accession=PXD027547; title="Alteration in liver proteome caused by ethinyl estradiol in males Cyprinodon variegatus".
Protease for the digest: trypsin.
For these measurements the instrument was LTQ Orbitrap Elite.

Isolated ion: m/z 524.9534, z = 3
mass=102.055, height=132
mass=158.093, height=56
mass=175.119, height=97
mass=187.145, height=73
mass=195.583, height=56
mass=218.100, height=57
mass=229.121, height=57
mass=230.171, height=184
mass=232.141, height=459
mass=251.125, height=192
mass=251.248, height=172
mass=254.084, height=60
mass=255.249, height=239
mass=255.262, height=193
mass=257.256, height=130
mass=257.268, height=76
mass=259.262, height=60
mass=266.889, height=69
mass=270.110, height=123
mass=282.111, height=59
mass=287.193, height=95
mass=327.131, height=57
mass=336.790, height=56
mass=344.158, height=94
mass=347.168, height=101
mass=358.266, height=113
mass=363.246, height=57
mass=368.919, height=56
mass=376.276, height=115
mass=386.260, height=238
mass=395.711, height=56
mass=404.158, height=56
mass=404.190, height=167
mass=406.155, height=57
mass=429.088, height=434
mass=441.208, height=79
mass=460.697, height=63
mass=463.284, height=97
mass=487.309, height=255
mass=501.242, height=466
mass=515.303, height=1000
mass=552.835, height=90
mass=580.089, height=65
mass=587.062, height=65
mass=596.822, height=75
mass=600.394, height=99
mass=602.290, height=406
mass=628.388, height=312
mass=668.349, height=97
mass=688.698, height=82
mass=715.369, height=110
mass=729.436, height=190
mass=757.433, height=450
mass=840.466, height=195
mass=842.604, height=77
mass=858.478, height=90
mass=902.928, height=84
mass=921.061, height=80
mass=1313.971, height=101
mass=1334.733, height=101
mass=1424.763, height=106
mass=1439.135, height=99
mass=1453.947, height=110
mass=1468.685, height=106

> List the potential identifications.
  [TMT6plex]-GVEIETITPGDGR [firm, 99%]

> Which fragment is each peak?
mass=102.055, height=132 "imm(E)"
mass=158.093, height=56 "y1-NH3"
mass=175.119, height=97 "y1"
mass=187.145, height=73 "n/a"
mass=195.583, height=56 "n/a"
mass=218.100, height=57 "n/a"
mass=229.121, height=57 "VE internal"
mass=230.171, height=184 "intact tag"
mass=232.141, height=459 "y2"
mass=251.125, height=192 "y5++"
mass=251.248, height=172 "n/a"
mass=254.084, height=60 "n/a"
mass=255.249, height=239 "n/a"
mass=255.262, height=193 "n/a"
mass=257.256, height=130 "n/a"
mass=257.268, height=76 "n/a"
mass=259.262, height=60 "n/a"
mass=266.889, height=69 "n/a"
mass=270.110, height=123 "PGD internal"
mass=282.111, height=59 "n/a"
mass=287.193, height=95 "b1"
mass=327.131, height=57 "PGDG internal"
mass=336.790, height=56 "n/a"
mass=344.158, height=94 "n/a"
mass=347.168, height=101 "y3"
mass=358.266, height=113 "a2"
mass=363.246, height=57 "n/a"
mass=368.919, height=56 "n/a"
mass=376.276, height=115 "n/a"
mass=386.260, height=238 "b2"
mass=395.711, height=56 "n/a"
mass=404.158, height=56 "n/a"
mass=404.190, height=167 "y4"
mass=406.155, height=57 "n/a"
mass=429.088, height=434 "n/a"
mass=441.208, height=79 "n/a"
mass=460.697, height=63 "n/a"
mass=463.284, height=97 "n/a"
mass=487.309, height=255 "a3"
mass=501.242, height=466 "y5"
mass=515.303, height=1000 "b3"
mass=552.835, height=90 "n/a"
mass=580.089, height=65 "n/a"
mass=587.062, height=65 "n/a"
mass=596.822, height=75 "n/a"
mass=600.394, height=99 "a4"
mass=602.290, height=406 "y6"
mass=628.388, height=312 "b4"
mass=668.349, height=97 "n/a"
mass=688.698, height=82 "n/a"
mass=715.369, height=110 "y7"
mass=729.436, height=190 "a5"
mass=757.433, height=450 "b5"
mass=840.466, height=195 "b6-H2O"
mass=842.604, height=77 "n/a"
mass=858.478, height=90 "b6"
mass=902.928, height=84 "n/a"
mass=921.061, height=80 "n/a"
mass=1313.971, height=101 "n/a"
mass=1334.733, height=101 "n/a"
mass=1424.763, height=106 "n/a"
mass=1439.135, height=99 "n/a"
mass=1453.947, height=110 "n/a"
mass=1468.685, height=106 "n/a"

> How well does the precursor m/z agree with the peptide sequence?
Calc. m/z 524.9525, error +1.6 ppm.

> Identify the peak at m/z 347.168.
That peak, m/z 347.168, is y3: the last 3 residues (DGR), charge 1+.

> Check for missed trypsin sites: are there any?
None.

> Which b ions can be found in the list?
b1, b2, b3, b4, b5 and b6.